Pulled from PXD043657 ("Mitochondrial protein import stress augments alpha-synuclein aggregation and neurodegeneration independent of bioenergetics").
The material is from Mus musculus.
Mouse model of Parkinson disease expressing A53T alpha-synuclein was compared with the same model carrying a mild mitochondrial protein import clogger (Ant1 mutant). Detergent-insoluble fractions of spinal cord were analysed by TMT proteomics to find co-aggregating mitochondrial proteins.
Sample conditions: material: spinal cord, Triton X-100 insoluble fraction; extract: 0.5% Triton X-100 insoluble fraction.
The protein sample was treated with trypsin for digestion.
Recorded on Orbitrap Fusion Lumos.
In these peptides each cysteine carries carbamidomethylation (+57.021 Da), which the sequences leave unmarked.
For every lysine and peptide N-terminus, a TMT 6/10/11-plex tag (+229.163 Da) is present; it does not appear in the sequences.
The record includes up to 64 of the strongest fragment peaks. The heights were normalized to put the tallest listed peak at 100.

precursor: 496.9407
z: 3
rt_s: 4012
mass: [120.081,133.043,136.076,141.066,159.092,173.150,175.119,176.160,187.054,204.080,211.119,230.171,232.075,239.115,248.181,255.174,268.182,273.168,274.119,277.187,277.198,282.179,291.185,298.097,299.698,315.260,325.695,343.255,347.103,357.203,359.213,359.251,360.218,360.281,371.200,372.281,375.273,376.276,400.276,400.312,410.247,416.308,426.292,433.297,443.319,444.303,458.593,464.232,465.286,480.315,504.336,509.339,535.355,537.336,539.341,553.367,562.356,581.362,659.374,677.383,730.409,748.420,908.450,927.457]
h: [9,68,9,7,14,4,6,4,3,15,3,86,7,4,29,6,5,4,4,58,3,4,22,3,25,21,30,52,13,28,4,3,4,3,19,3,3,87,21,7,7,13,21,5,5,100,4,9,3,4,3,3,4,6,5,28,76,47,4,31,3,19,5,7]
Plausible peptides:
#1 LTHCADWK (very strong)
Elemental formula: C61[13C]8H107N15[15N]2O17S
Precursor mass error: +2.8 ppm
Explained intensity: 71%
Backbone bonds with an ion: 7 of 7
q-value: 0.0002
Taxon: Mus musculus
Precursor neutral mass: 1487.800 Da
Ion assignments: 133.043 imm C(cam), 159.092 imm W, 204.080 internal-CA-CO, 211.119 internal-TH-CO, 230.171 cleaved tag, 232.075 internal-CA, 239.115 internal-TH, 273.168 y(2)-NH3++, 282.179 b(3)-H2O++, 291.185 b(3)++, 298.097 internal-HC, 315.260 a(1), 343.255 b(1), 347.103 internal-CAD, 359.251 y(1)-NH3, 371.200 b(4)++, 376.276 y(1), 416.308 a(2), 426.292 b(2)-H2O, 444.303 b(2), 464.232 b(6)++, 553.367 a(3), 562.356 y(2), 581.362 b(3), 659.374 y(3)-H2O, 677.383 y(3), 730.409 y(4)-H2O, 748.420 y(4), 908.450 y(5), 927.457 b(6)